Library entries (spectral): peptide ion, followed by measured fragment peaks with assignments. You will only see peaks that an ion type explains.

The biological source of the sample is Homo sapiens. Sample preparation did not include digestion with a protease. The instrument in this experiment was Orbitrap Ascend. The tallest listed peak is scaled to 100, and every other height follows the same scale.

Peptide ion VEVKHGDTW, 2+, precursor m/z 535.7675
m/z: 110.071; Int: 10 imm. H / m/z: 159.092; Int: 12 imm. W / m/z: 201.124; Int: 47 a2 / m/z: 205.098; Int: 16 y1 / m/z: 229.118; Int: 42 b2 /
m/z: 306.145; Int: 18 y2 / m/z: 310.116; Int: 6 internal HGD / m/z: 433.723; Int: 9 b8 2+ / m/z: 477.228; Int: 15 y8-H2O 2+ / m/z: 486.233; Int: 20 y8 2+ /
m/z: 526.768; Int: 23 p-H2O 2+ / m/z: 615.255; Int: 17 y5 / m/z: 743.348; Int: 21 y6 / m/z: 765.388; Int: 25 b7 / m/z: 842.416; Int: 100 y7 /
m/z: 848.422; Int: 9 b8-H2O / m/z: 866.436; Int: 22 b8 / m/z: 971.461; Int: 23 y8
Probability correct: 0.99

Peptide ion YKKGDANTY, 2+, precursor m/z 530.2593
m/z: 136.076; Int: 22 imm. Y / m/z: 182.081; Int: 12 y1 / m/z: 265.119; Int: 2 y2-H2O / m/z: 275.139; Int: 2 b2-NH3 / m/z: 283.129; Int: 13 y2 /
m/z: 292.166; Int: 5 b2 / m/z: 592.310; Int: 4 b5 / m/z: 663.345; Int: 5 b6 / m/z: 750.343; Int: 5 y7-H2O / m/z: 751.330; Int: 4 y7-NH3 /
m/z: 760.364; Int: 9 b7-NH3 / m/z: 768.354; Int: 16 y7 / m/z: 777.390; Int: 20 b7 / m/z: 860.430; Int: 2 b8-H2O / m/z: 878.437; Int: 33 b8 /
m/z: 896.448; Int: 11 y8 / m/z: 1059.513; Int: 100 p
Probability correct: 0.99